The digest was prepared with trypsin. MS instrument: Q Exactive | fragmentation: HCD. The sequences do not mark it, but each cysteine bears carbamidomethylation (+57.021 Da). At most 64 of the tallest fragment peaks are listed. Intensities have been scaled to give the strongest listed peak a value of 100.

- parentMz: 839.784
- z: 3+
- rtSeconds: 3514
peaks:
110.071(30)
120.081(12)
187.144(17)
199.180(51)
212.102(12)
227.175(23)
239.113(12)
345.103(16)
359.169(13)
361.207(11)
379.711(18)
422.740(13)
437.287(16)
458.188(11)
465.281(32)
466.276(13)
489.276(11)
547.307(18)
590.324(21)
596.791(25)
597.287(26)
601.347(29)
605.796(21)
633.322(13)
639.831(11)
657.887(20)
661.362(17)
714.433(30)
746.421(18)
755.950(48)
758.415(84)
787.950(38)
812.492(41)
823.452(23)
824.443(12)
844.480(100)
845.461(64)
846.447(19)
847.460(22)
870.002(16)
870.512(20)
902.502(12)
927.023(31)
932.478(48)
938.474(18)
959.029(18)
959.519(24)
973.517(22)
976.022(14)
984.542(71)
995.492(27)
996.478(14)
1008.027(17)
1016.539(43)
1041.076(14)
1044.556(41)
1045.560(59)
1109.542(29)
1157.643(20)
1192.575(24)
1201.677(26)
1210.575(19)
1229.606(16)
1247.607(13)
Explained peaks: 120.081 imm(F); 361.207 y3; 422.740 y8^2; 547.307 y5; 633.322 b5; 746.421 b6; 844.480 y8; 847.460 b7; 973.517 y9; 1044.556 y10; 1157.643 y11; 1201.677 y22^2; 1229.606 b11-H2O; 1247.607 b11
Top hit: DKFEIITPSESILAEPTVSVVDK
Match confidence: near certain, 99%
Mods: none; Molecular formula: C113H185N25O39; Bond coverage: 11 of 22; Observed mass: 2516.330 Da; Order not shown by the fragments: K2-I5, P8-S11, P16-V18, S19-V20, V21-K23